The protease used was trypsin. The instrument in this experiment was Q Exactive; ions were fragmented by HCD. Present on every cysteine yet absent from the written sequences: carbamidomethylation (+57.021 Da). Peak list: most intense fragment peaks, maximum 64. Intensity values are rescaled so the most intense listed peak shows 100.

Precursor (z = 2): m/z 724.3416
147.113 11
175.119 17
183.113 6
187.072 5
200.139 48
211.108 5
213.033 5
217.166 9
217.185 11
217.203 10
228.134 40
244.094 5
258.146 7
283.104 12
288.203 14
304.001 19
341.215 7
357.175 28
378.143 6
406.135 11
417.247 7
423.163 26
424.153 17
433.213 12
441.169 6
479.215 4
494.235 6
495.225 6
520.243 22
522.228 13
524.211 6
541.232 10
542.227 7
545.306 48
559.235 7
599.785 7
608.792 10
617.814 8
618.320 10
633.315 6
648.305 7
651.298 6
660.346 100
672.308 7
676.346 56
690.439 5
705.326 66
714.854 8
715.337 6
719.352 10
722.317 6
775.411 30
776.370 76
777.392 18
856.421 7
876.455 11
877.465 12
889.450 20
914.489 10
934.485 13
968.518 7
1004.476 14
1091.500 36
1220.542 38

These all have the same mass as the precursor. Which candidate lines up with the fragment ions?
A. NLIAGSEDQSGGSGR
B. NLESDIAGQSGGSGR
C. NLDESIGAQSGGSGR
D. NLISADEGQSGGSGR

It is B, NLESDIAGQSGGSGR. For the b and y ions, the match counts are 7 for A, 14 for B, 11 for C and 8 for D.

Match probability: 99%
Peaks accounted for: 175.119 y1, 200.139 a2, 211.108 b2-17, 228.134 b2, 357.175 b3, 433.213 y5, 494.235 y11-17^2, 520.243 y6, 541.232 b5-18, 559.235 b5, 648.305 y7, 672.308 b6, 705.326 y8, 715.337 parent-18^2, 776.370 y9, 889.450 y10, 1004.476 y11, 1091.500 y12, 1220.542 y13